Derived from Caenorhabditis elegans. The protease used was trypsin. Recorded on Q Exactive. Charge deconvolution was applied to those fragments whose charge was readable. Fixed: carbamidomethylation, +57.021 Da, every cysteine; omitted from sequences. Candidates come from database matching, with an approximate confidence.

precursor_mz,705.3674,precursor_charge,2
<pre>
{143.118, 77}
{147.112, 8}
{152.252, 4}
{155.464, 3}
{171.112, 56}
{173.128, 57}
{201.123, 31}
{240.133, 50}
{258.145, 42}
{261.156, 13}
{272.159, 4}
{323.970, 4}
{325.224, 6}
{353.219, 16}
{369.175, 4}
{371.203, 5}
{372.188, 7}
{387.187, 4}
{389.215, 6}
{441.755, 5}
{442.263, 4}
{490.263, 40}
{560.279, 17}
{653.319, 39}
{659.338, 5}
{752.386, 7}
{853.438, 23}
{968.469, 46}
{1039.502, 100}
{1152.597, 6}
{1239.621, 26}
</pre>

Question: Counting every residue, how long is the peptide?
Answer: The peptide is 13 residues long.

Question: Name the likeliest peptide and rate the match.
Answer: AVSIADTVYTQNK
Reliability: 99%

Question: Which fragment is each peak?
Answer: y1 147.112; y2 261.156; y3 389.215; y4 490.263; y5 653.319; y6 752.386; y7 853.438; y8 968.469; y9 1039.502; y10 1152.597; y11 1239.621; b2 171.112; b3 258.145; b5 442.263; y3-H2O 371.203; y3-NH3 372.188; b3-H2O 240.133; b4-H2O 353.219; a2 143.118; int(SI-CO) 173.128; int(SI) 201.123; int(SIA) 272.159; int(SIAD) 387.187

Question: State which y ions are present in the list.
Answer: y1, y2, y3, y4, y5, y6, y7, y8, y9, y10 and y11.

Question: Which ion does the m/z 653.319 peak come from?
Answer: m/z 653.319 is assigned as y5, that is, the last 5 residues (YTQNK), charge 1+.